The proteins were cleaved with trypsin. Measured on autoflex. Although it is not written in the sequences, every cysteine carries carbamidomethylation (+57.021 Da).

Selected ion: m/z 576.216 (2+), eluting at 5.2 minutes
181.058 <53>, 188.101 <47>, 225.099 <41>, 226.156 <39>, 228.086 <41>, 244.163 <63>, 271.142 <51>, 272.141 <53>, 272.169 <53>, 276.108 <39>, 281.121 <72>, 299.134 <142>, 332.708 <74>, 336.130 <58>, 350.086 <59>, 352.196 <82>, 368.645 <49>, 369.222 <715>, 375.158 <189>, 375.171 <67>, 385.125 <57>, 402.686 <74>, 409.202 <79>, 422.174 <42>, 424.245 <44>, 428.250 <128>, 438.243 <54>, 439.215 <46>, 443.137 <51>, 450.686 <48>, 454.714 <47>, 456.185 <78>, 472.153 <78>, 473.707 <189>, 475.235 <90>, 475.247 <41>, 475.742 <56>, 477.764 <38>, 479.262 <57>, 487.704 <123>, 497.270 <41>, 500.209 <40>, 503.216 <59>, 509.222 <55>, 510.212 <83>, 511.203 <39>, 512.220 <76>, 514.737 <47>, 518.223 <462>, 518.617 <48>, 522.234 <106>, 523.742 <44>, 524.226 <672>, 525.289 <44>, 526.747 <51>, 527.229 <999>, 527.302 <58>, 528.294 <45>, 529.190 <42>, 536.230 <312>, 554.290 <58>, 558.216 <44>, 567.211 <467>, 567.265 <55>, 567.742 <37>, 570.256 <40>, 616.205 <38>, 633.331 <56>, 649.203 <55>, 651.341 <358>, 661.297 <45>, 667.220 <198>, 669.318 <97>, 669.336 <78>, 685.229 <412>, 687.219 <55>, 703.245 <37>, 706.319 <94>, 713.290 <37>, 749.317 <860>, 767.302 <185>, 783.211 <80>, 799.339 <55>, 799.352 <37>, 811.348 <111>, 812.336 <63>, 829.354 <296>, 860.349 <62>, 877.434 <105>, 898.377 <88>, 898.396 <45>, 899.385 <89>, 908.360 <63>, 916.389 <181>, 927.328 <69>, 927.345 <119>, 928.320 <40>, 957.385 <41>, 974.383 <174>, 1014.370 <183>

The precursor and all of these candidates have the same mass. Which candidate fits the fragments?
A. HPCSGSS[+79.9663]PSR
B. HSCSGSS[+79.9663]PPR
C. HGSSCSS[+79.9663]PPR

(B)

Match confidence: 95%
Peak assignments:
- 272.169: y(2)+
- 369.222: y(3)+
- 536.230: y(4)+
- 767.302: y(7)+
- 927.345: y(8)+
- 1014.370: y(9)+
- 225.099: b(2)+
- 385.125: b(3)+
- 472.153: b(4)+
- 529.190: b(5)+
- 616.205: b(6)+
- 783.211: b(7)+
- 352.196: y(3)-NH3+
- 438.243: y(4)-H3PO4+
- 669.336: y(7)-H3PO4+
- 375.158: y(7)-H2O++
- 829.354: y(8)-H3PO4+
- 916.389: y(9)-H3PO4+
- 685.229: b(7)-H3PO4+
- 527.229: prec-H3PO4++
- 567.211: prec-H2O++